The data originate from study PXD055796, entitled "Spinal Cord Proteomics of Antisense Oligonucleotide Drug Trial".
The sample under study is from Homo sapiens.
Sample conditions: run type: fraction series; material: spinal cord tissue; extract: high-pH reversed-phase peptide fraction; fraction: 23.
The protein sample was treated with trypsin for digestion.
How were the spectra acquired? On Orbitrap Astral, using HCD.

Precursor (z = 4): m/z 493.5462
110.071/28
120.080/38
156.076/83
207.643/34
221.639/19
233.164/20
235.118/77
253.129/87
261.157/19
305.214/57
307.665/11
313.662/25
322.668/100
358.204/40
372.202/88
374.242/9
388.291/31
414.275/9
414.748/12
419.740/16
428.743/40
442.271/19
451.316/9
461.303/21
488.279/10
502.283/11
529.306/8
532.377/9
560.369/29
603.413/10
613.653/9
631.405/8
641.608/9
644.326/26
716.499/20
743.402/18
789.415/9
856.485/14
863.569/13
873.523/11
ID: [TMTpro]-HSDVLFLAVK[TMTpro]PH, very strong
Modifications: a TMTpro tag on the N-terminus and a TMTpro tag on K10
Formula: C80[13C]14H149N19[15N]4O22
Theoretical neutral mass: 1970.1599 Da
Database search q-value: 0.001
Measured neutral mass: 1970.156 Da
Peptide ends: one end was not made by the enzyme
Assigned peaks:
ion	m/z
imm(H)	110.071
imm(F)	120.080
y1	156.076
b1 2+	221.639
internal-LF-CO	233.164
y2-H2O	235.118
y2	253.129
internal-LF	261.157
cleaved tag	305.214
b3-H2O 2+	313.662
b3 2+	322.668
b4 2+	372.202
internal-LFL	374.242
a1	414.275
b5-H2O 2+	419.740
b5 2+	428.743
b1	442.271
b6 2+	502.283
b2	529.306
internal-VK[TMTpro]	532.377
internal-AVK[TMTpro]	603.413
b3	644.326
internal-LAVK[TMTpro]	716.499
b4	743.402
b5	856.485